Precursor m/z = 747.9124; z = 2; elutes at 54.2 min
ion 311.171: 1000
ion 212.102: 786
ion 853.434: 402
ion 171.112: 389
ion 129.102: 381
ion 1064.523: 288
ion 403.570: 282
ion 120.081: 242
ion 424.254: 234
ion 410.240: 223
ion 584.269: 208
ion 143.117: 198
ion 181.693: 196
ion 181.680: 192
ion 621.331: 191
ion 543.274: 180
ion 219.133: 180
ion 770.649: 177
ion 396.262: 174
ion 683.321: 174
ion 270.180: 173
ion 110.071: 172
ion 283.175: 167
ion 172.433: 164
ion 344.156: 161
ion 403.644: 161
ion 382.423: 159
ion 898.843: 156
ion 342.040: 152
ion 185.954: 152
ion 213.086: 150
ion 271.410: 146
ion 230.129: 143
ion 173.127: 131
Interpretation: VAVSADPNVPNVIVT
P(correct): 90%
Calculated mass: 1493.8090 Da; Precursor error: +0.9 ppm; Share of listed intensity explained: 42%; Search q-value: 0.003; From protein: Rho GDP-dissociation inhibitor 1 (Arhgdia, Q99PT1); Organism: Mus musculus; Observed mass: 1493.810 Da; Cleavage: one end was not made by the enzyme; Order taken from the database: V1-A2, S4-D6, P7-V9, P10-N11, V12-I13, V14-T15
Peak assignments: 219.133 [y2 +VT]; 171.112 [b2 +VA]; 270.180 [b3 +V]; 543.274 [b6 +SAD]; 853.434 [b9 +PNV]; 1064.523 [b11 +PN]; 410.240 [b5-H2O]; 143.117 [a2]; 311.171 [internal PNV]; 424.254 [internal PNVI]; 621.331 [internal PNVPNV]

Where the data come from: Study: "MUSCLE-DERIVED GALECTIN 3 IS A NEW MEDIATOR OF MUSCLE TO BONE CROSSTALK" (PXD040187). Derived from Mus musculus. Protein cleavage by trypsin. The peptides were measured on Q Exactive.